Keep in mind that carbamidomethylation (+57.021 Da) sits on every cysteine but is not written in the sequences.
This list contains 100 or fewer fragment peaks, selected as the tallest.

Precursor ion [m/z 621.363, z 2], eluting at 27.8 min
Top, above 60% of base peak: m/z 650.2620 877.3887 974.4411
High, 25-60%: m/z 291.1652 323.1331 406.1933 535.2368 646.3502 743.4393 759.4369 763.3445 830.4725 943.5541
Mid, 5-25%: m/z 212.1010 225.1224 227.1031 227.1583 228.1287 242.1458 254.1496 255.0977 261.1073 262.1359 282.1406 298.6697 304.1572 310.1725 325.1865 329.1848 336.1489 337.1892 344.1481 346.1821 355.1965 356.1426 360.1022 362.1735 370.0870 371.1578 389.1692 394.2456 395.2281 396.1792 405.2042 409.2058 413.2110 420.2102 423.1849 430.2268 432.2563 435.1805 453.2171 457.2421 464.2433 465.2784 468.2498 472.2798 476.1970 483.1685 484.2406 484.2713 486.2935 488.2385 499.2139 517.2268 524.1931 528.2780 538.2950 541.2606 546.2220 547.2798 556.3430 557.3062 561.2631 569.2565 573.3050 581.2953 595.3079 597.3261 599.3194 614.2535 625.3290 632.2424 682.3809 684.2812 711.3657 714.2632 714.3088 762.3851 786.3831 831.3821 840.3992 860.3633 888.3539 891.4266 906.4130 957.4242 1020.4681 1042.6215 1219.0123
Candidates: {"QAVIALVDKER": "very high"}
PTMs: none
Molecular formula: C54H96N16O17
Monoisotopic mass: 1240.7139 Da
Intensity explained: 16%
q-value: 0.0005
Neutral mass: 1240.711 Da
Stretches of unproven order: Q1-A2, E10-R11
Identified fragments:
- y2, 304.1572
- y3, 432.2563
- y4, 547.2798
- y5, 646.3502
- y6, 759.4369
- y7, 830.4725
- y8, 943.5541
- y8++, 472.2798
- y9, 1042.6215
- b3-NH3, 282.1406
- b4-H2O, 394.2456
- b4-NH3, 395.2281
- b5-H2O, 465.2784
Another precursor seems to contribute: KPEEINKEEYAAFYK (3+), giving y2 310.1725, b3 355.1965, y3 457.2421, b4 484.2406, y4 528.2780, b5 597.3261, y5 599.3194, b6 711.3657, y6 762.3851, y7 891.4266, y8 1020.4681

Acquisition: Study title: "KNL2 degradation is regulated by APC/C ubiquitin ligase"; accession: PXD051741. The analysed material came from Arabidopsis thaliana. The sample: extract: IgG bead affinity purification, in-gel tryptic digest. Digest: trypsin. The measurements were made on maXis.